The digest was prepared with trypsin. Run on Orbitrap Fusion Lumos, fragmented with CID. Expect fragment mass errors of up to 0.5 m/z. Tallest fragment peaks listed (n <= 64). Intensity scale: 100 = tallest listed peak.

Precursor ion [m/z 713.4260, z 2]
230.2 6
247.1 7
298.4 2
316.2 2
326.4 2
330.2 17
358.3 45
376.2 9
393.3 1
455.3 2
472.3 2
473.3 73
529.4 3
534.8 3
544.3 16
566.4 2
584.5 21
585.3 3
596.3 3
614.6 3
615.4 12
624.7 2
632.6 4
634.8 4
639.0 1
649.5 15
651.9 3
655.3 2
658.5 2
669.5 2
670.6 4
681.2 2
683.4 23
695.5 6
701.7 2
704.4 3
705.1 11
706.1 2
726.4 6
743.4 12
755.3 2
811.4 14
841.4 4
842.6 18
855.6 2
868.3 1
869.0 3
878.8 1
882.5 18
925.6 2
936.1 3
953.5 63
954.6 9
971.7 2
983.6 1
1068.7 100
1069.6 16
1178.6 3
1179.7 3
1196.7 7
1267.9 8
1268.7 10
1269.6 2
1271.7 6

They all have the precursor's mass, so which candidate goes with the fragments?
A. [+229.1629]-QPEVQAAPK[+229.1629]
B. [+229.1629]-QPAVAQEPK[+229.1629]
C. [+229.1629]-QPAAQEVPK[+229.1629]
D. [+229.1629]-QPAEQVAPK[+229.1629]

The answer is A, [+229.1629]-QPEVQAAPK[+229.1629]. Per candidate, the matched b and y ions number 16 for A, 8 for B, 9 for C and 11 for D.

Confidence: firm, 99%
Annotation:
330.2: a1
358.3: b1
376.2: y1
473.3: y2
534.8: y8++
544.3: y3
584.5: b3
585.3: b3 13C
615.4: y4
683.4: b4
704.4: p-H2O++
726.4: y5-NH3
743.4: y5
811.4: b5
842.6: y6
882.5: b6
953.5: b7
954.6: b7 13C
1068.7: y8
1069.6: y8 13C